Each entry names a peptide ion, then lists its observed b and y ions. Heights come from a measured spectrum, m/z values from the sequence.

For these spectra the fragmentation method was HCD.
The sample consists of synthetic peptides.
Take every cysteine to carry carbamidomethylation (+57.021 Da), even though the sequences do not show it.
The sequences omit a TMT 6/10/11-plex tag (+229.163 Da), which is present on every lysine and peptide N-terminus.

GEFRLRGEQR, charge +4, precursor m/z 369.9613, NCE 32
175.119: 22% "y(1)+"
245.124: 1% "y(4)++"
287.192: 32% "b(1)+"
303.178: 30% "y(2)+"
305.514: 1% "y(7)+++"
323.175: 8% "y(5)++"
330.201: 4% "b(6)+++"
354.537: 100% "y(8)+++"
360.206: 21% "b(4)++"
379.717: 36% "y(6)++"
392.223: 8% "b(8)+++"
416.234: 75% "b(2)+"
416.748: 3% "b(5)++"
432.220: 5% "y(3)+"
434.909: 11% "b(9)+++"
489.242: 20% "y(4)+"
563.303: 6% "b(3)+"
651.859: 2% "b(9)++"

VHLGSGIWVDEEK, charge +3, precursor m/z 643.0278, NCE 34
318.705: 6% "b(4)++"
329.239: 6% "b(1)+"
362.221: 7% "b(5)++"
376.276: 36% "y(1)+"
390.732: 62% "b(6)++"
447.274: 55% "b(7)++"
466.298: 17% "b(2)+"
505.318: 30% "y(2)+"
540.314: 25% "b(8)++"
579.382: 10% "b(3)+"
589.848: 16% "b(9)++"
634.361: 36% "y(3)+"
636.403: 3% "b(4)+"
647.361: 11% "b(10)++"
711.883: 3% "b(11)++"
723.435: 5% "b(5)+"
749.388: 100% "y(4)+"
780.457: 29% "b(6)+"
848.456: 46% "y(5)+"
893.541: 50% "b(7)+"
1034.536: 19% "y(6)+"
1079.620: 5% "b(8)+"

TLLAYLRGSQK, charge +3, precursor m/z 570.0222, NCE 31
252.671: 5% "y(2)++"
296.187: 5% "y(3)++"
324.698: 2% "y(4)++"
331.218: 31% "b(1)+"
376.276: 43% "y(1)+"
402.748: 7% "y(5)++"
444.302: 22% "b(2)+"
459.290: 6% "y(6)++"
504.334: 17% "y(2)+"
530.839: 71% "b(7)++"
540.822: 8% "y(7)++"
557.386: 32% "b(3)+"
559.350: 5% "b(8)++"
576.340: 22% "y(8)++"
591.366: 19% "y(3)+"
602.866: 3% "b(9)++"
628.423: 73% "b(4)+"
632.882: 39% "y(9)++"
648.388: 100% "y(4)+"
666.896: 15% "b(10)++"
689.424: 51% "y(10)++"
791.486: 68% "b(5)+"
904.570: 18% "b(6)+"

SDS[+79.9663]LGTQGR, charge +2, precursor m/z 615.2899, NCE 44
175.119: 100% "y(1)+"
232.140: 26% "y(2)+"
317.202: 33% "b(1)+"
360.199: 18% "y(3)+"
432.229: 89% "b(2)+"
461.247: 14% "y(4)+"
518.268: 31% "y(5)+"
631.352: 33% "y(6)+"

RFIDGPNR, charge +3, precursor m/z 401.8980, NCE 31
175.119: 24% "y(1)+"
193.611: 5% "y(3)++"
193.639: 14% "b(1)++"
222.122: 4% "y(4)++"
267.173: 6% "b(2)++"
289.162: 4% "y(2)+"
323.716: 4% "b(3)++"
381.229: 100% "b(4)++"
386.215: 10% "y(3)+"
386.271: 2% "b(1)+"
409.740: 35% "b(5)++"
443.236: 80% "y(4)+"
458.266: 5% "b(6)++"
515.288: 18% "b(7)++"
533.340: 3% "b(2)+"
558.263: 21% "y(5)+"
646.424: 1% "b(3)+"
671.347: 3% "y(6)+"
761.451: 1% "b(4)+"
818.416: 3% "y(7)+"

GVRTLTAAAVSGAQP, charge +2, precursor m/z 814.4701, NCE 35
116.071: 22% "y(1)+"
244.129: 7% "y(2)+"
315.166: 4% "y(3)+"
386.260: 1% "b(2)+"
464.793: 5% "b(7)++"
500.311: 25% "b(8)++"
535.830: 84% "b(9)++"
542.361: 3% "b(3)+"
585.364: 72% "b(10)++"
628.880: 51% "b(11)++"
643.409: 5% "b(4)+"
657.391: 100% "b(12)++"
692.909: 78% "b(13)++"
756.938: 60% "b(14)++"
857.541: 2% "b(6)+"
928.578: 3% "b(7)+"
999.615: 7% "b(8)+"
1070.652: 20% "b(9)+"
1169.720: 14% "b(10)+"
1256.752: 6% "b(11)+"
1313.774: 9% "b(12)+"
1384.811: 19% "b(13)+"
1512.870: 3% "b(14)+"

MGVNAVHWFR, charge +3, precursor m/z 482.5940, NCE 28
175.119: 8% "y(1)+"
322.187: 12% "y(2)+"
323.166: 72% "y(4)++"
361.211: 2% "b(1)+"
372.701: 9% "y(5)++"
408.219: 6% "y(6)++"
418.232: 12% "b(2)+"
465.241: 4% "y(7)++"
469.758: 16% "b(7)++"
508.267: 58% "y(3)+"
517.301: 20% "b(3)+"
543.286: 2% "y(9)++"
562.797: 4% "b(8)++"
631.344: 49% "b(4)+"
636.331: 2% "b(9)++"
645.326: 100% "y(4)+"
702.381: 67% "b(5)+"
744.394: 12% "y(5)+"
801.449: 33% "b(6)+"
815.431: 5% "y(6)+"
929.474: 2% "y(7)+"

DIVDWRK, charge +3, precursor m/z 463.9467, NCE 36
266.692: 1% "y(2)++"
345.197: 11% "b(1)+"
359.732: 100% "y(3)++"
376.276: 11% "y(1)+"
458.281: 10% "b(2)+"
523.321: 4% "y(6)++"
557.350: 6% "b(3)+"
672.377: 48% "b(4)+"